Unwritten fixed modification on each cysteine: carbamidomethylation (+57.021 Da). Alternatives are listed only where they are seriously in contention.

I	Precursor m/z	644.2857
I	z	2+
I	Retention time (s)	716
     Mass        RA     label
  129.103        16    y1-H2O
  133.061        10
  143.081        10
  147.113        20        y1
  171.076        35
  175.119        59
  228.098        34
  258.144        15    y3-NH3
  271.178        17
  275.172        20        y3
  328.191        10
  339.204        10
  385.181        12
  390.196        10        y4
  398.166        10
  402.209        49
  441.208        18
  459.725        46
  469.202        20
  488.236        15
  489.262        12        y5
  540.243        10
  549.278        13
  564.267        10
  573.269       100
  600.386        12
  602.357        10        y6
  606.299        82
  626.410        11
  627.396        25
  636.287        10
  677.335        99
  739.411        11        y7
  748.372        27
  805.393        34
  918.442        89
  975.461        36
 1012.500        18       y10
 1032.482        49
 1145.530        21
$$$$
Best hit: DCGSEHLVDGAK
P(correct): 0.90
Modifications: only the fixed ones
Molecular formula: C51H82N16O21S
Precursor error: +0.6 ppm
Intensity explained: 12%
Bonds covered: 7 of 11
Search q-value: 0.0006

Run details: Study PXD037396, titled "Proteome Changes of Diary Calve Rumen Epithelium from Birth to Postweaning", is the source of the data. The biological material was derived from Bos taurus. The sample: strain: Holstein; material: rumen epithelium. Cleavage enzyme: trypsin. The mass spectrometer used was Q Exactive HF, with HCD as the fragmentation method.